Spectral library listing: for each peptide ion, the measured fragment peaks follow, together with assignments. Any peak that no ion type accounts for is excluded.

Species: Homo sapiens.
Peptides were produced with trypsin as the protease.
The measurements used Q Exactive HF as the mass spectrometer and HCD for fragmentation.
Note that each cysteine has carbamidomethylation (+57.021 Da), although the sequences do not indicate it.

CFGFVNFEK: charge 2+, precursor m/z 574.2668
120.08 (438) [imm. F]
129.10 (175) [y1-H2O]
130.09 (123) [y1-NH3]
133.04 (265) [a1]
147.11 (183) [y1]
280.11 (999) [a2]
308.11 (115) [b2]
365.13 (172) [b3]
423.22 (158) [y3]
537.27 (200) [y4]
636.34 (184) [y5]
840.42 (415) [y7]
ID confidence: 99%

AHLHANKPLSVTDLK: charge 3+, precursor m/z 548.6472
129.10 (678) [y1-H2O]
130.09 (212) [y1-NH3]
147.11 (462) [y1]
181.11 (209) [a2]
183.15 (170) [internal PL-CO]
209.10 (999) [b2]
211.14 (95) [internal PL]
242.19 (87) [y2-H2O]
251.15 (194) [internal HL]
260.20 (714) [y2]
304.18 (59) [b3-H2O]
322.19 (385) [b3]
378.20 (91) [b7-NH3²⁺]
386.71 (75) [b7²⁺]
403.18 (61) [internal SVTD]
436.76 (149) [y8²⁺]
451.24 (62) [internal HANK]
459.24 (100) [b4]
476.27 (89) [y4]
530.28 (112) [b5]
613.32 (109) [internal PLSVTD]
644.32 (107) [b6]
661.88 (155) [y12²⁺]
662.37 (388) [y6]
692.87 (167) [b13²⁺]
718.42 (83) [y13²⁺]
772.42 (92) [b7]
775.46 (174) [y7]
872.51 (356) [y8]
1185.68 (68) [y11]
ID confidence: 99%

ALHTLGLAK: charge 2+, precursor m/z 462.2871
129.10 (783) [y1-H2O]
130.09 (557) [y1-NH3]
147.11 (725) [y1]
157.13 (674) [a2]
185.13 (102) [b2]
200.14 (101) [y2-H2O]
218.15 (452) [y2]
239.11 (239) [internal HT]
251.15 (143) [internal LH]
272.16 (116) [internal TLG]
304.18 (225) [b3-H2O]
322.19 (344) [b3]
361.22 (773) [y7-H2O²⁺]
370.23 (999) [y7²⁺]
388.26 (254) [y4]
409.22 (96) [internal HTLG]
417.76 (97) [y8-H2O²⁺]
423.23 (88) [b4]
426.77 (86) [y8²⁺]
453.28 (92) [parent-H2O²⁺]
501.34 (292) [y5]
575.33 (267) [b6-H2O]
593.34 (364) [b6]
602.39 (713) [y6]
688.41 (110) [b7-H2O]
706.42 (112) [b7]
721.44 (148) [y7-H2O]
739.45 (330) [y7]
ID confidence: 99%